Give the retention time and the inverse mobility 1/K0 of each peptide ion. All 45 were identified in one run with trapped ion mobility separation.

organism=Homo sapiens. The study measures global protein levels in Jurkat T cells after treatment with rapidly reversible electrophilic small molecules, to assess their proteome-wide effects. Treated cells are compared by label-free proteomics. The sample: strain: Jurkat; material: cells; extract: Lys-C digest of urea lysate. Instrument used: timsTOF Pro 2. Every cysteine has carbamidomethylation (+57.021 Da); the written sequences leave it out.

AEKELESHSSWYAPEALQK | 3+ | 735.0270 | 27.7 min | 0.884
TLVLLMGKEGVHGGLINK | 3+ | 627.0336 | 33.1 min | 0.925
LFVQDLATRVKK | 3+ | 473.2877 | 29.0 min | 0.733
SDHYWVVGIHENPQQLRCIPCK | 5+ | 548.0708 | 30.7 min | 0.834
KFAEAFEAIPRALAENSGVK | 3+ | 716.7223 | 37.0 min | 0.978
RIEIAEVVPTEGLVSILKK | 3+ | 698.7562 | 41.3 min | 0.995
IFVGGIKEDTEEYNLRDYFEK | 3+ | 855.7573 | 36.8 min | 1.036
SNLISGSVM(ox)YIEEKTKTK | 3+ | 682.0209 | 29.2 min | 0.942
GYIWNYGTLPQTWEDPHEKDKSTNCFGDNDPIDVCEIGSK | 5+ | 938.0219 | 39.9 min | 1.001
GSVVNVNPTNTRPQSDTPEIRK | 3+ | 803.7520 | 23.4 min | 0.948
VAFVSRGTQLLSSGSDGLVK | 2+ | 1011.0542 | 34.5 min | 1.219
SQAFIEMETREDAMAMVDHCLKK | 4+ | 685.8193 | 35.4 min | 0.871
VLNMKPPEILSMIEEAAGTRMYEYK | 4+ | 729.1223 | 49.2 min | 0.992
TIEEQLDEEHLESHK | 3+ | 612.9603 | 24.5 min | 0.831
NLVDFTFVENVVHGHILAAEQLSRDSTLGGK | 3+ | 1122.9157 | 49.0 min | 1.267
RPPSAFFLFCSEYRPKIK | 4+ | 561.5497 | 34.9 min | 0.793
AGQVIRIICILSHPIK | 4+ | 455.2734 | 39.2 min | 0.746
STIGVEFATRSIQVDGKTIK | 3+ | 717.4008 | 32.4 min | 0.958
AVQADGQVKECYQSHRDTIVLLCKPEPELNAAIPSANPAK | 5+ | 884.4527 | 31.9 min | 1.052
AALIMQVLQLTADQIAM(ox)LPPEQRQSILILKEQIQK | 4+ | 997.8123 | 55.4 min | 1.148
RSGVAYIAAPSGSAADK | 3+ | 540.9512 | 22.7 min | 0.871
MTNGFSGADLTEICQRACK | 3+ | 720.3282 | 31.8 min | 0.940
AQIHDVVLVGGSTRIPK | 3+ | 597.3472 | 27.7 min | 0.893
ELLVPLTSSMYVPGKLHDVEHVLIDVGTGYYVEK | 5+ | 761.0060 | 47.9 min | 1.016
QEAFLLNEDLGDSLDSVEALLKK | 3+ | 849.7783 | 50.8 min | 1.036
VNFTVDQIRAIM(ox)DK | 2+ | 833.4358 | 33.1 min | 1.092
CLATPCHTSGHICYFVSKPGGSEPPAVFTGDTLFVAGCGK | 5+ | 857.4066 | 37.0 min | 1.072
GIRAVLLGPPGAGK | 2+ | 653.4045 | 29.4 min | 0.948
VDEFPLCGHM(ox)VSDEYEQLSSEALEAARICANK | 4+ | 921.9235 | 43.0 min | 1.001
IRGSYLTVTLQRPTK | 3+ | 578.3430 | 27.1 min | 0.867
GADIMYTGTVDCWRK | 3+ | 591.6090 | 30.9 min | 0.861
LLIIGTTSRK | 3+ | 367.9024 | 26.5 min | 0.708
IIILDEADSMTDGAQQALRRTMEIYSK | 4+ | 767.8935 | 47.0 min | 0.969
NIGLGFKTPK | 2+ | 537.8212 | 27.1 min | 0.895
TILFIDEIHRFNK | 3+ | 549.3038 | 36.4 min | 0.772
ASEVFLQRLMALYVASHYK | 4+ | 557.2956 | 45.0 min | 0.821
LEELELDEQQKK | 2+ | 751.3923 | 24.8 min | 1.031
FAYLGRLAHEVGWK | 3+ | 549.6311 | 35.0 min | 0.812
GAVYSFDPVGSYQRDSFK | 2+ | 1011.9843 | 33.7 min | 1.167
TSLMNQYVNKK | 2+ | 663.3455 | 23.1 min | 0.950
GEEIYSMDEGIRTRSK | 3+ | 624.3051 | 24.4 min | 0.852
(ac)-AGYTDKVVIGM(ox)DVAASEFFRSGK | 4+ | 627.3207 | 43.4 min | 0.897
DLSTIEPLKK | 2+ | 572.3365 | 27.3 min | 0.910
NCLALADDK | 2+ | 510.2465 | 23.2 min | 0.834
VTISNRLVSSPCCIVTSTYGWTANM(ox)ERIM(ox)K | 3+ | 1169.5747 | 36.6 min | 1.267